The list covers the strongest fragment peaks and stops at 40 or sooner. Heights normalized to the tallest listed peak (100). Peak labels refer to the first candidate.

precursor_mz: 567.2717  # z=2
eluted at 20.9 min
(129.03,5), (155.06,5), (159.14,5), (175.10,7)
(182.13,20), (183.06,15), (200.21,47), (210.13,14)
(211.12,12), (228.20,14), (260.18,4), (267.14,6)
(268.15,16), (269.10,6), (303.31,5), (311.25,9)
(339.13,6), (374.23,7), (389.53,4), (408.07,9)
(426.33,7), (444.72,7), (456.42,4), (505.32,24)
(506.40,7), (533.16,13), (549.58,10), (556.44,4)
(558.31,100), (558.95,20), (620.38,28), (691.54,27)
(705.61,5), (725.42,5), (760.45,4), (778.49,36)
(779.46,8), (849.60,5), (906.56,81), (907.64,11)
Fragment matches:
175.10 y(1)+ +R
303.31 y(2)+ +Q
374.23 y(3)+ +A
505.32 y(4)+ +M
620.38 y(5)+ +D
691.54 y(6)+ +A
778.49 y(7)+ +S
849.60 y(8)+ +A
906.56 y(9)+ +G
228.20 b(2)+ +QV
210.13 b(2)-H2O+
267.14 b(3)-H2O+
268.15 b(3)-NH3+
339.13 b(4)-NH3+
426.33 b(5)-NH3+
200.21 a(2)+
558.31 prec-H2O++
506.40 y(4)+ 13C
779.46 y(7)+ 13C
907.64 y(9)+ 13C
Rank 1: QVGASADMAQR (0.99)
Formula: C44H76N16O17S
Calculated mass: 1132.5295 Da
Backbone bonds with an ion: 9 of 10
Order not shown by the fragments: Q1-V2

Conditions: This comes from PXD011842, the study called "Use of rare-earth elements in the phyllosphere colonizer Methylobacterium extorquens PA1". The analysed material came from Methylorubrum extorquens PA1. Conditions of this sample: strain: PA1; material: bacterial cells. Cleavage enzyme: trypsin. Spectra were recorded on Orbitrap Fusion using HCD fragmentation. Fragment m/z values are accurate only to about 0.5.